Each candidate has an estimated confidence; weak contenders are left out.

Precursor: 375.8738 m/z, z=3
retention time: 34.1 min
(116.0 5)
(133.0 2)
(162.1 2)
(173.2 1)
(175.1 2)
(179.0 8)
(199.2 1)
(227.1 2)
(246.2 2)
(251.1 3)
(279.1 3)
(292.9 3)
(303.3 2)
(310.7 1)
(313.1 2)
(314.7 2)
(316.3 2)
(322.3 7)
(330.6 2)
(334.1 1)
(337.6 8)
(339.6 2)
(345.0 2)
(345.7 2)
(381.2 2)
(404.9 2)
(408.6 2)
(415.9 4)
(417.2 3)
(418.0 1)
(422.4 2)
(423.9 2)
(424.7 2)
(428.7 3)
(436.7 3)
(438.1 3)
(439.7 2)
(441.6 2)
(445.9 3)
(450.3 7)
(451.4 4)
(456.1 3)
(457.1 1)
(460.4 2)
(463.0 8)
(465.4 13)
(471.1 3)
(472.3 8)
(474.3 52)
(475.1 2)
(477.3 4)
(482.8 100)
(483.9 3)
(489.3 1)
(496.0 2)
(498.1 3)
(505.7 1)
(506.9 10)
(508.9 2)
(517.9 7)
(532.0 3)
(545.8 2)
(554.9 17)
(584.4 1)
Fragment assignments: y1 179.0; y8^2 450.3; y9^2 506.9; b2 227.1; b4 477.3; b9^2 474.3; b9-18^2 465.4
Matches:
1. ILHIKVEGGC[+57.0215] [0.99]
PTMs: carbamidomethylation on C10 | Elemental formula: C49H84N14O14S | Mass error: -1.5 ppm | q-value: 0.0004 | Observed mass: 1124.600 Da | Order not shown by the fragments: H3-I4, K5-G9

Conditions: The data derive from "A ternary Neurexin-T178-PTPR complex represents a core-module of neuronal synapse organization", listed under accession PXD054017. Species in the dataset: Mus musculus and Rattus norvegicus. Conditions of this sample: material: brain membrane fraction; genotype: NRX3 knockout; treatment: affinity purification with anti-NRX3; method: Orbitrap Elite, CID top10. The proteins underwent trypsin digestion. Which fragmentation method? CID. Fragment m/z values are accurate only to about 0.5.